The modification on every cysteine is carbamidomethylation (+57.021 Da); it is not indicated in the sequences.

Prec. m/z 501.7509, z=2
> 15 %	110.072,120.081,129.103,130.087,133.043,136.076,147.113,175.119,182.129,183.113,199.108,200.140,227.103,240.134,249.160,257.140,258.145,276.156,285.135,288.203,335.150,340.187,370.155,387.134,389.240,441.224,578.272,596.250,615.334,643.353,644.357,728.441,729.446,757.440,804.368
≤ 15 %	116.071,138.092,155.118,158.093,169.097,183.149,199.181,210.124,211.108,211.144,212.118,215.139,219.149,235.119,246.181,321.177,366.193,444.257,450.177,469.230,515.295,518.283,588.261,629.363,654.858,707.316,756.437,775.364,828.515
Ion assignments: {"y1-H2O": 129.10, "y1-NH3": 130.09, "imm C(cam)": 133.04, "y1": 147.11, "a2": 200.14, "b2-H2O": 210.12, "b2-NH3": 211.11, "y2-H2O": 258.15, "y2": 276.16, "internal-PEL": 340.19, "b3-H2O": 370.16, "internal-CPE": 387.13, "y3": 389.24, "internal-PELE": 469.23, "y4": 518.28, "b5-H2O": 596.25, "y5": 615.33, "y6": 775.36}
Sequence: QVCPELEK (confident)
Molecular formula: C42H71N11O15S; Precursor error: +2.1 ppm; Matched intensity: 37%; Cleavages seen: 6 of 7; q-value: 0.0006; Source protein: Medium-chain acyl-CoA ligase ACSF2, mitochondrial (Acsf2, Q8VCW8); Location: 192-199; Taxon: Mus musculus; Neutral mass: 1001.487 Da; Residues the ladder does not order: Q1-V2
Likely co-fragmented peptide: HFVGM[Oxidation]LPEKDCR, charge 3, m/z 502.24; its peaks: y1 175.12, b2 285.14, y2 335.15, b4 441.22, y3 450.18, y4 578.27, b5 588.26, y5 707.32, y6 804.37

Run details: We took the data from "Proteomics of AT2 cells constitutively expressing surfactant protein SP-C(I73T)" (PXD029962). The biological material was derived from Mus musculus. Proteomic comparison of isolated lung alveolar type 2 cells from postnatal day 21 mice. Mice carry the surfactant protein C I73T knock-in mutation, with or without AT2-specific Emc3 deletion, and are compared with controls. The aim is to see how Emc3 loss changes the proteome altered by the mutation. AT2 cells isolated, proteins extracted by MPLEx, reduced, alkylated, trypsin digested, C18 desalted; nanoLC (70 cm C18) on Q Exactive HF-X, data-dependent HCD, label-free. Digestion: trypsin. MS2 fragmentation method: HCD.